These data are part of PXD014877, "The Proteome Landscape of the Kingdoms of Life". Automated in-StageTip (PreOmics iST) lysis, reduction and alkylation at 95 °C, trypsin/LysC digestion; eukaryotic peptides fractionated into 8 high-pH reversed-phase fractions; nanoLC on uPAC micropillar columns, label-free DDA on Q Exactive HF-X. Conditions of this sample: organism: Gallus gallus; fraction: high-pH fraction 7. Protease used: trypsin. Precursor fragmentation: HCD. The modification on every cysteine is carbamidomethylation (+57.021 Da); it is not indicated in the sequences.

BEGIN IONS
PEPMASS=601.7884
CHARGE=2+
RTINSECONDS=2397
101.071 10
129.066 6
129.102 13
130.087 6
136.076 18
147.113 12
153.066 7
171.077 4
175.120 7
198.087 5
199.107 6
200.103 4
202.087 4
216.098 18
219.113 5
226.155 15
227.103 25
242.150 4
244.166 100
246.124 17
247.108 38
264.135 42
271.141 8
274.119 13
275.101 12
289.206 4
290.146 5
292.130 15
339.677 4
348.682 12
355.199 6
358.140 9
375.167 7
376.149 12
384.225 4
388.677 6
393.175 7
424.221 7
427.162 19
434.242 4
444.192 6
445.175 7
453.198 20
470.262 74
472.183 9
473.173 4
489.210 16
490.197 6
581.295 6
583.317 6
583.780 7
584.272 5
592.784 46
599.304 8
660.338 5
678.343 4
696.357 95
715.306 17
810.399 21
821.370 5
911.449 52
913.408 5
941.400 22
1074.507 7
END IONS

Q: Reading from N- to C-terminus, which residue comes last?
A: The residue is lysine (K).

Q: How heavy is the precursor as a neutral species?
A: The m/z less the proton mass (1.00728), all multiplied by 2, is 1201.562 Da.

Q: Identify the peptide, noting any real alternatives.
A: QYTNPEPEPK (0.99)

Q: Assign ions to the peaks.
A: a1 101.071, y1-H2O 129.102, y1-NH3 130.087, Y immonium 136.076, y1 147.113, int. TN-H2O 198.087, int. PE-CO 199.107, int. TN 216.098, y2-H2O 226.155, int. PE 227.103, y2 244.166, a2 264.135, b2-H2O 274.119, b2-NH3 275.101, b2 292.130, y6-H2O++ 339.677, y6++ 348.682, y3-H2O 355.199, b3-H2O 375.167, b3-NH3 376.149, b3 393.175, int. PEPE 453.198, y4 470.262, b4-H2O 489.210, b4-NH3 490.197, y5-H2O 581.295, precursor-H2O++ 592.784, y5 599.304, y6-H2O 678.343, y6 696.357, b6-H2O 715.306, y7 810.399, y8 911.449, b8-H2O 941.400, y9 1074.507

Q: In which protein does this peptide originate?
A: Large ribosomal subunit protein mL38 (RCJMB04_33j23, Q5ZHS7, Gallus gallus), residues 76 to 85 (shared; other genes: 1).

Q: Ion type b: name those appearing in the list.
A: b2 and b3.